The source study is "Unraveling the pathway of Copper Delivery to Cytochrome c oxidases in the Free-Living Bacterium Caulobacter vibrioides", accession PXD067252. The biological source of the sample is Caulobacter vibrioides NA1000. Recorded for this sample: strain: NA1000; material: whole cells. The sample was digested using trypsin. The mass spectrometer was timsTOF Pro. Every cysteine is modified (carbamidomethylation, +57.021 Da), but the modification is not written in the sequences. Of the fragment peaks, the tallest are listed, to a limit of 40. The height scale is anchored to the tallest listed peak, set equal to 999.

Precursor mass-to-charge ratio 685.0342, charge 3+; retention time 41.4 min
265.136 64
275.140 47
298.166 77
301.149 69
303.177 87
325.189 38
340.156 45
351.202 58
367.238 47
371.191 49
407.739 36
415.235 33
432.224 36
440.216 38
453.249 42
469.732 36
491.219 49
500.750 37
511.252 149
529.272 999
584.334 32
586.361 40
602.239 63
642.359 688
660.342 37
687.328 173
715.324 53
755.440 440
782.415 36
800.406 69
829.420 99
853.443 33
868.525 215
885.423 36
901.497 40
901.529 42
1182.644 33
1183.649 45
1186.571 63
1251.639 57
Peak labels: y3 (303.18), y4 (432.22), y5 (529.27), y5++ (265.14), y6 (642.36), y7 (755.44), y8 (868.53), y11 (1182.64), b7 (584.33), b9 (800.41), b4-H2O (325.19), b6-H2O (453.25), b9-H2O (782.42), b10-H2O (853.44), y11 iso1 (1183.65)
Call: ALSAAGLSEAEGQLLLPEGAR (highly likely, 90%)
Formula: C88H149N25O31; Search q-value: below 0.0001; Protein match: Ubiquinone biosynthesis protein COQ9 (CCNA_03405, A0A0H3CD66); Protein positions: 48-68; Taxon: Caulobacter vibrioides; Order taken from the database: A1-L7, S8-E9, E11-Q13, G19-R21